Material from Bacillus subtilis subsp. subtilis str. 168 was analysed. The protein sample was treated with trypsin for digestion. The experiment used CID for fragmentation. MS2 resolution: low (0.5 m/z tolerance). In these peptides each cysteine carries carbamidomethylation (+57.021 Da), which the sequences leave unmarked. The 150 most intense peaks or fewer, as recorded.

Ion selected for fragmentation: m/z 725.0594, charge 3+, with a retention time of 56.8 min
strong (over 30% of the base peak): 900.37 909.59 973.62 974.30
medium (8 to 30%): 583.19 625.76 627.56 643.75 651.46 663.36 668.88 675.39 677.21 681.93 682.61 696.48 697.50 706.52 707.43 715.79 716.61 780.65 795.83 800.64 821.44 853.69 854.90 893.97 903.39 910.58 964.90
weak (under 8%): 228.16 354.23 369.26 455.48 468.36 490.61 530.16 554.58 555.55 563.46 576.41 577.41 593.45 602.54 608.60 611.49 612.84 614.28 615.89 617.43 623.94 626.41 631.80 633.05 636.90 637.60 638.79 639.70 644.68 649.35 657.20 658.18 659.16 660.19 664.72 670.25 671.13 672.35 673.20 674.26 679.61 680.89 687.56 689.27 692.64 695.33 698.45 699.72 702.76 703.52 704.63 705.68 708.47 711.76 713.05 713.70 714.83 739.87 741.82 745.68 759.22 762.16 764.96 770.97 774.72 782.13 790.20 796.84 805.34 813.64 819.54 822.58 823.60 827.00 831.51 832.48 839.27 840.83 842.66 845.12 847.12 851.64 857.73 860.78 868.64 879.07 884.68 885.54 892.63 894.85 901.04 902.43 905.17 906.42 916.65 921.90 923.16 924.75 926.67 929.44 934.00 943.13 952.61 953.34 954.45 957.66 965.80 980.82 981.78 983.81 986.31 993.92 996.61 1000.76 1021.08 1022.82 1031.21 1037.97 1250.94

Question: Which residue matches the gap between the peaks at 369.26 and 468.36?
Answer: It works out to 99.10, which fits valine (V) (residue mass 99.07).

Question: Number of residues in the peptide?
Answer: The peptide is 21 residues long.

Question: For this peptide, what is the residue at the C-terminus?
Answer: Histidine (H).

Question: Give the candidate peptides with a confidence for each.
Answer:
1. NIPGVTVVEANGINVLDVVNH, 0.99

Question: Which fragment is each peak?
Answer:
369.26,y3
468.36,y4
583.19,y5
696.48,y6
973.62,y19 2+
228.16,b2
780.65,b8
853.69,b17 2+
903.39,b18 2+
663.36,b7-H2O
909.59,y8 or b9